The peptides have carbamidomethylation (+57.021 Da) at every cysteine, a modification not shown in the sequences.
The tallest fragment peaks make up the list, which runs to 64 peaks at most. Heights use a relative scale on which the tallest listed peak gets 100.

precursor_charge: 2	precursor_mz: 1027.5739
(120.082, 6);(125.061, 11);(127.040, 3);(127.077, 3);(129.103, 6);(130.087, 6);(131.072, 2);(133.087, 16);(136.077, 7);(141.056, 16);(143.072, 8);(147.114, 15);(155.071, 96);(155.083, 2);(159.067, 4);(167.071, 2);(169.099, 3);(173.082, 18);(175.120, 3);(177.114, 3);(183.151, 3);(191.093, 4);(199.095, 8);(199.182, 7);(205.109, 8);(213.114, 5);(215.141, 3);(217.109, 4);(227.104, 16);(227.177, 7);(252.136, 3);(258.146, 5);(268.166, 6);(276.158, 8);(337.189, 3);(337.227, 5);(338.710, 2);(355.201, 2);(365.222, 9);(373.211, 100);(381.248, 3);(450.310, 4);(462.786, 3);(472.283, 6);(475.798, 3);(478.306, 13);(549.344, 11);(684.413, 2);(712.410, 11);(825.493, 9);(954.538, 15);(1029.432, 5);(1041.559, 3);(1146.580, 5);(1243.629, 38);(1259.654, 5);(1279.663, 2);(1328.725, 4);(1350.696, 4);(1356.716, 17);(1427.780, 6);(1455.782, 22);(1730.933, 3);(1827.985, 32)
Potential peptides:
- ILPPGLLAYLESSDLVPEK | 0.99
PTMs: none
Mass error: -0.7 ppm
Explained intensity: 39%
Bonds covered: 9 of 18
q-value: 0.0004
From protein: DnaJ homolog subfamily C member 13 (DNAJC13, O75165)
Measured neutral mass: 2053.133 Da
Fragment assignments: y1-H2O at 129.103, y1-NH3 at 130.087, Y immonium at 136.077, y1 at 147.114, a2 at 199.182, b2 at 227.177, int PPG at 252.136, y2-H2O at 258.146, int PGL at 268.166, y2 at 276.158, y3-H2O at 355.201, int LPPG at 365.222, y3 at 373.211, a5 at 450.310, y4 at 472.283, b5 at 478.306, int PPGLLA at 549.344, y11 at 1279.663, y12 at 1350.696, y16 at 1730.933, y17 at 1827.985

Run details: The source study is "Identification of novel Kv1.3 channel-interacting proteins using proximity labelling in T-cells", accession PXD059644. Organism of origin: Homo sapiens. Recorded for this sample: strain: Jurkat clone E6-1; material: cells; medium: RPMI-1640 with 10% FBS. Digest: trypsin. The spectra were recorded on Q Exactive. The peak lists were processed by MaxQuant, which moves fragments of known charge to their 1+ m/z.